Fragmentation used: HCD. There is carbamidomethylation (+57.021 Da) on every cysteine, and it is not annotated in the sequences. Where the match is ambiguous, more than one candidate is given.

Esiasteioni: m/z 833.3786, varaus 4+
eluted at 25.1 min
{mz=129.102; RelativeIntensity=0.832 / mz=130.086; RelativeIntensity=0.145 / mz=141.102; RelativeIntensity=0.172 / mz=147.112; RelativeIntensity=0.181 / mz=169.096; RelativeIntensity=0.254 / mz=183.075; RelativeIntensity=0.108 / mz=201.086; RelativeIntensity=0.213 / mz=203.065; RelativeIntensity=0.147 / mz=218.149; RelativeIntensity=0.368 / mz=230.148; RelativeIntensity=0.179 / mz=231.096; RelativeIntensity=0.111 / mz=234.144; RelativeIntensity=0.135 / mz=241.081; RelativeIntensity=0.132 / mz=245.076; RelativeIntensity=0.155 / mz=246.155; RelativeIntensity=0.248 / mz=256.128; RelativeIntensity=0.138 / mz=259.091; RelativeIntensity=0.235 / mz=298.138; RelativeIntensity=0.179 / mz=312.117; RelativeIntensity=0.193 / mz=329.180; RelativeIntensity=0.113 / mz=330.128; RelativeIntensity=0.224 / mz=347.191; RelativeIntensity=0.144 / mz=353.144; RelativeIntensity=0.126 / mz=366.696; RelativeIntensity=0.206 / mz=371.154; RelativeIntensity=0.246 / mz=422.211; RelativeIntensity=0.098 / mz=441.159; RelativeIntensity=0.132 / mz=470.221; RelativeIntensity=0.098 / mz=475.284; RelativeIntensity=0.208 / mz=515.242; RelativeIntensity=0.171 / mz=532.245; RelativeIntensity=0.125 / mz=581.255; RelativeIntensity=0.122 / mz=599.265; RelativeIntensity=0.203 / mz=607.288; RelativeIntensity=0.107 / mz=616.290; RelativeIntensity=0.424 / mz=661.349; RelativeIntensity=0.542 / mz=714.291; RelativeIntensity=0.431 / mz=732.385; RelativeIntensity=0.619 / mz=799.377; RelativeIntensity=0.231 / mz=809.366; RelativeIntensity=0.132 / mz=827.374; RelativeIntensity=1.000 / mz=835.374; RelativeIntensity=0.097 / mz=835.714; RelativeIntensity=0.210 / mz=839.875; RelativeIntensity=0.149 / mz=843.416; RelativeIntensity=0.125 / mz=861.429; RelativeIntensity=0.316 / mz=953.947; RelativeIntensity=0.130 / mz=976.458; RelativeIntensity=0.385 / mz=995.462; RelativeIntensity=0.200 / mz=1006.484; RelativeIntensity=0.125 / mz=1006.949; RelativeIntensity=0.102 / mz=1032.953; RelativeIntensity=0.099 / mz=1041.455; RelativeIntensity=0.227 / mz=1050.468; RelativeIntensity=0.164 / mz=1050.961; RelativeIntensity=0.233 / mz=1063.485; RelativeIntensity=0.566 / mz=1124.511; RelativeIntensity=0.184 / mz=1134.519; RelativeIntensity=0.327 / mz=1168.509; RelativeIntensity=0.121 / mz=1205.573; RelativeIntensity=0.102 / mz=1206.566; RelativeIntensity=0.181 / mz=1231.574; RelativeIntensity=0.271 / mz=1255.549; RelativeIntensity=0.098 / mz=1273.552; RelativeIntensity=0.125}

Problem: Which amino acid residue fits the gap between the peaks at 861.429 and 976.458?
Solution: Gap 115.029: aspartate (D), residue mass 115.027.

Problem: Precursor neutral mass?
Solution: The value is 3329.485 Da, the product of (m/z − 1.00728) and 4.

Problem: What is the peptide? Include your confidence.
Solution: (-17.03)-QETKEDLPAENGETKTEESPASDEAGEKEAK
Confidence in the match: very strong, 99%

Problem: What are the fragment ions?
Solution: y1-H2O (129.102) | y1-NH3 (130.086) | int PA-CO (141.102) | y1 (147.112) | int PA (169.096) | int AE-H2O (183.075) | int AE (201.086) | int SD (203.065) | y2 (218.149) | int TK (230.148) | int ET (231.096) | b2 (241.081) | int ED (245.076) | int SPA (256.128) | int EE (259.091) | int PAE (298.138) | y3-H2O (329.180) | y3 (347.191) | y7^2+ (366.696) | int PASD (371.154) | y8-H2O^2+ (422.211) | b4 (470.221) | y4 (475.284) | y10^2+ (532.245) | b5-H2O (581.255) | b5 (599.265) | y12-H2O^2+ (607.288) | y12^2+ (616.290) | y6 (661.349) | b6 (714.291) | y7 (732.385) | a7 (799.377) | b7-H2O (809.366) | b7 (827.374) | y24^3+ (835.374) | y24^3+ M+1 (835.714) | y8-H2O (843.416) | y8 (861.429) | y18^2+ (953.947) | y9 (976.458) | b9 (995.462) | b18^2+ (1006.949) | b19-H2O^2+ (1041.455) | b19^2+ (1050.468) | b19^2+ M+1 (1050.961) | y10 (1063.485) | b10 (1124.511) | y11 (1134.519) | y22^2+ (1168.509) | y12 (1231.574)